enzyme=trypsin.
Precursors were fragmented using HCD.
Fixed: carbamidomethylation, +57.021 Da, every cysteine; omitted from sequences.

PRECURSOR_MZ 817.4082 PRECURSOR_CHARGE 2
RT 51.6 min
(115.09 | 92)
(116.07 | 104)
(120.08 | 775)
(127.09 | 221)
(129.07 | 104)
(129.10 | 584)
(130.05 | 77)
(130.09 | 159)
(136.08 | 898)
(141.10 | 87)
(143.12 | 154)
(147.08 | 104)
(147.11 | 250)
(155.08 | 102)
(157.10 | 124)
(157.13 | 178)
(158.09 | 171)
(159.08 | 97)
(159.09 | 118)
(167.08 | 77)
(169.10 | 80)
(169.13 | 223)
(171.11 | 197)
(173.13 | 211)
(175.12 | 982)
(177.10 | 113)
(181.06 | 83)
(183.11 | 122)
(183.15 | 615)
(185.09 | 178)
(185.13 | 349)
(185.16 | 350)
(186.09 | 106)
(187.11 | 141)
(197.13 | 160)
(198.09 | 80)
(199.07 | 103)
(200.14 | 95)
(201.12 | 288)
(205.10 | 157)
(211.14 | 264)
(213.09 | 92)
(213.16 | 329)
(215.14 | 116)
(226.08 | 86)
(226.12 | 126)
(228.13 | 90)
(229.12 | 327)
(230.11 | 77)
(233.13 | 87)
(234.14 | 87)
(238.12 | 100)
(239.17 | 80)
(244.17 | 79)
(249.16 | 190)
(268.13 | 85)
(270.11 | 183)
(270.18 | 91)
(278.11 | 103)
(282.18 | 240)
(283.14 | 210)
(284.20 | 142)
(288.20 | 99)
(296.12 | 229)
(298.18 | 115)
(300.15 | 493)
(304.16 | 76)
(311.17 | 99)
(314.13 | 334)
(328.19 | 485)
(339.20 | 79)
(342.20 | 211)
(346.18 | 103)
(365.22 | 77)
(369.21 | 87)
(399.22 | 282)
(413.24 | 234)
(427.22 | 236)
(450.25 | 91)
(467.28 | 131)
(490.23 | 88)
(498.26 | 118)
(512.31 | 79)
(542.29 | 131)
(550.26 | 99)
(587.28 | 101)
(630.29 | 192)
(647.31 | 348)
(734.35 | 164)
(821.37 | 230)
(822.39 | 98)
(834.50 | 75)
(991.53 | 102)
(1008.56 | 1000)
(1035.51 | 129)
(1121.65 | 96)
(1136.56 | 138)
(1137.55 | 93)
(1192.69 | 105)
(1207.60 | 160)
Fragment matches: 175.12 -> y1 +R, 550.26 -> y4 +PYD, 647.31 -> y5 +P, 734.35 -> y6 +S, 821.37 -> y7 +S, 1035.51 -> y9 +TL, 1136.56 -> y10 +T, 1207.60 -> y11 +A, 130.05 -> b1 +(ac)-S, 314.13 -> b3 +SP, 427.22 -> b4 +I, 498.26 -> b5 +A, 158.09 -> y1-NH3, 630.29 -> y5-NH3, 199.07 -> b2-H2O, 296.12 -> b3-H2O, 399.22 -> a4, 282.18 -> PIA internal, 298.18 -> SPI internal, 369.21 -> SPIA internal, 136.08 -> imm Y
Candidate peptides:
* (ac)-SSPIATTLSSPPYDR - very strong
Monoisotopic mass: 1632.7995 Da; Bonds covered: 10 of 14; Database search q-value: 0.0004